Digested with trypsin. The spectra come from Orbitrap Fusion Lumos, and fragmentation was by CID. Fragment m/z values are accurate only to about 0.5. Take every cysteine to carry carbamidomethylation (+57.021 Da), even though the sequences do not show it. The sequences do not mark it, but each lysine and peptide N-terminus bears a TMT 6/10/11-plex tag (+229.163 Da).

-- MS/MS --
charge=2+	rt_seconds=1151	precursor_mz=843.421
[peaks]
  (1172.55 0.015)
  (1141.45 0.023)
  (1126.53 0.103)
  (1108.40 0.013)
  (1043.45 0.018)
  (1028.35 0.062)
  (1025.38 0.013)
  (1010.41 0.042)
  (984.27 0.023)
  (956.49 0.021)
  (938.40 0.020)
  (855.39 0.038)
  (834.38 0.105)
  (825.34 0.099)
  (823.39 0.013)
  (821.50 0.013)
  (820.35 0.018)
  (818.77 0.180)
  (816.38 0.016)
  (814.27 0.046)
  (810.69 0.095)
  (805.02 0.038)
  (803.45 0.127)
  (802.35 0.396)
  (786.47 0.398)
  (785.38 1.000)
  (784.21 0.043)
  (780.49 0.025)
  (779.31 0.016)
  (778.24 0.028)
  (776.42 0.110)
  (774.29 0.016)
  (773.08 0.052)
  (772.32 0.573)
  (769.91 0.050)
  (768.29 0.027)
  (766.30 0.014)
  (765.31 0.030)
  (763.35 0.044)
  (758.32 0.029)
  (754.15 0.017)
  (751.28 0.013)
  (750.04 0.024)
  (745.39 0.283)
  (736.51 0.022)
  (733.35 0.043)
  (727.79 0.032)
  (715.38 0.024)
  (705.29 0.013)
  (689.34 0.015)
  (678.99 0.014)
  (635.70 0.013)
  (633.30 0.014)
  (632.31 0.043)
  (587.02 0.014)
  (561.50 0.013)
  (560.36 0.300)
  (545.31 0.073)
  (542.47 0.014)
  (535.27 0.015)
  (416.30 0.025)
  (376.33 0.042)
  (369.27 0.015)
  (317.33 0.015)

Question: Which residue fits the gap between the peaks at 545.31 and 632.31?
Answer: Between the peaks lies a gap of 87.00, matching serine (S), for which the residue mass is 87.03.

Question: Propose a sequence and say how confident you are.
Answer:
1. SVESTS[Phospho]PEPSK [99%]

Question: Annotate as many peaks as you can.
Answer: y1 +K 376.33; y3 +PS 560.36; y5 +PE 786.47; y8 +STS[Phospho] 1141.45; b2 +SV 416.30; b3 +E 545.31; b4 +S 632.31; b5 +T 733.35; b8 +S[Phospho]PE 1126.53; y6-H3PO4 855.39; y7-H3PO4 956.49; y9-H3PO4 1172.55; b5-H2O 715.38; b6-H3PO4 802.35; precursor-H2O++ 834.38; y3 isotope 561.50; b4 isotope 633.30; b6-H3PO4 isotope 803.45

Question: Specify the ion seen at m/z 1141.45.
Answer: m/z 1141.45 is labelled y8, which refers to the last 8 residues (STSPEPSK), charge 1+.

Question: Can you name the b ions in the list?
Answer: b2, b3, b4, b5 and b8.

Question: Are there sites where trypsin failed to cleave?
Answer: There are none.

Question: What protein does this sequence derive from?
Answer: Protein SON (SON, P18583), residues 278 to 288.